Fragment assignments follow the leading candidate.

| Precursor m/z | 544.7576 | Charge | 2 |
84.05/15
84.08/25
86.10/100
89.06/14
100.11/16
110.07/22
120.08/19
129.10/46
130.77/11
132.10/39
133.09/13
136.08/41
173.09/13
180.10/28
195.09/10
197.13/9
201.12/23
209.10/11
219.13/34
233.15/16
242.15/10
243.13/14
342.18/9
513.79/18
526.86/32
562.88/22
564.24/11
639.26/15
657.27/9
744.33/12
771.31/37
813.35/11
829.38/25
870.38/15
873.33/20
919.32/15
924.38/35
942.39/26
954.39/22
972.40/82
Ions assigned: y1 at 132.10; y2 at 219.13; b2 at 195.09; b6 at 657.27; b7 at 771.31; b8 at 870.38; y2-H2O at 201.12; b6-H2O at 639.26; immonium L/I at 86.10; immonium H at 110.07
Plausible peptides: {"GHLDSM(+15.99)NVSL": "99%"}
Formula: C44H73N13O17S
Cleavages seen: 5 of 9
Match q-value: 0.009
From protein: Intermembrane lipid transfer protein VPS13C (VPS13C, Q709C8)
Taxon: Homo sapiens
Observed mass: 1087.501 Da
Stretches of unproven order: G1-H2, L3-M6

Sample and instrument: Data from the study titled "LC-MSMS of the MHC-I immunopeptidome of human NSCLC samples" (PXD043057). Sample organism: Homo sapiens. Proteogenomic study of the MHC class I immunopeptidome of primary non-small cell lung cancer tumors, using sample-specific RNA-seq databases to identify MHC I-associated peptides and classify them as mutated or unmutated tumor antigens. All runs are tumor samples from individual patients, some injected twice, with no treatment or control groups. The sample: material: lung tumor tissue; clinical group: non-small cell lung carcinoma; extract: MHC class I immunoprecipitation (W6/32), eluted peptides. Digestion protocol: none (no protease). These spectra were measured on orbitrap.